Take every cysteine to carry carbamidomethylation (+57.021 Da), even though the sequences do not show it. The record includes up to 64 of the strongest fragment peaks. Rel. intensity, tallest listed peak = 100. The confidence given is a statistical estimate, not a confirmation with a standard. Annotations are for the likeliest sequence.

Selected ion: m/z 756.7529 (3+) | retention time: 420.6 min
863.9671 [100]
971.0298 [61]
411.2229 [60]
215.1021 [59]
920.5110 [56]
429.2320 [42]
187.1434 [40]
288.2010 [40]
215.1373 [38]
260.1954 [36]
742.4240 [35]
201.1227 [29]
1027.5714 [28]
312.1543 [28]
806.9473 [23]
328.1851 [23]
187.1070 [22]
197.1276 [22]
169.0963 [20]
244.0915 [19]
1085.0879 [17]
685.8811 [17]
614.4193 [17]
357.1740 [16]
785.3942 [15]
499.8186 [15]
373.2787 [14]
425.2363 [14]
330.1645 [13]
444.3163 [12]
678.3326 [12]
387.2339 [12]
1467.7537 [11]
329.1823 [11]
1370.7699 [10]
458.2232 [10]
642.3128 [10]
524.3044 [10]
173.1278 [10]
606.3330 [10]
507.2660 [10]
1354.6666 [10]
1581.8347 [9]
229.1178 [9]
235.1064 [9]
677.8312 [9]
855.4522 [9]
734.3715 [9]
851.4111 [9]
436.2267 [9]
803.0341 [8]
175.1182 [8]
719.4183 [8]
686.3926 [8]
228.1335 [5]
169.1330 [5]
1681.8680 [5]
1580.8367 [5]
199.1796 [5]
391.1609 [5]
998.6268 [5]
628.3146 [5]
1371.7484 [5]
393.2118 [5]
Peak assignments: 260.1954 [y(2)], 373.2787 [y(3)], 187.1434 [y(3)^2], 444.3163 [y(4)], 614.4193 [y(6)], 998.6268 [y(9)], 499.8186 [y(9)^2], 685.8811 [y(12)^2], 742.4240 [y(13)^2], 806.9473 [y(14)^2], 863.9671 [y(15)^2], 920.5110 [y(16)^2], 971.0298 [y(17)^2], 1027.5714 [y(18)^2], 1085.0879 [y(19)^2], 215.1021 [b(2)], 328.1851 [b(3)], 429.2320 [b(4)], 785.3942 [b(7)], 855.4522 [y(15)-17^2], 411.2229 [b(4)-18], 524.3044 [b(5)-18], 187.1070 [a(2)], 197.1276 [internal-IT-18], 201.1227 [internal-DI-28], 215.1373 [internal-IT], 228.1335 [internal-IN], 229.1178 [internal-DI], 244.0915 [internal-NE], 312.1543 [internal-DIT-18], 329.1823 [internal-TIN], 330.1645 [internal-DIT], 357.1740 [internal-INE], 458.2232 [internal-TINE]
Best candidate: VDITINEIEQDLRDGLALIK
Match probability: 99%
Modified residues: none | From protein: Alpha-actinin (TRIADDRAFT_37811, B3S0V2) | Precursor neutral mass: 2267.237 Da | Order not shown by the fragments: E9-D11, L12-D14, G15-L16, I19-K20

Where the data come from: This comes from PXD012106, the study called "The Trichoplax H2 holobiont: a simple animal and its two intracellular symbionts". The sample analysed here came from Trichoplax sp. H2. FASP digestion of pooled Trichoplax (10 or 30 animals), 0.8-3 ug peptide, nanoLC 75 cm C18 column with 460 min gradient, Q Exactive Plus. Sample conditions: material: whole animals. Digestion: trypsin. Fragmentation type: HCD.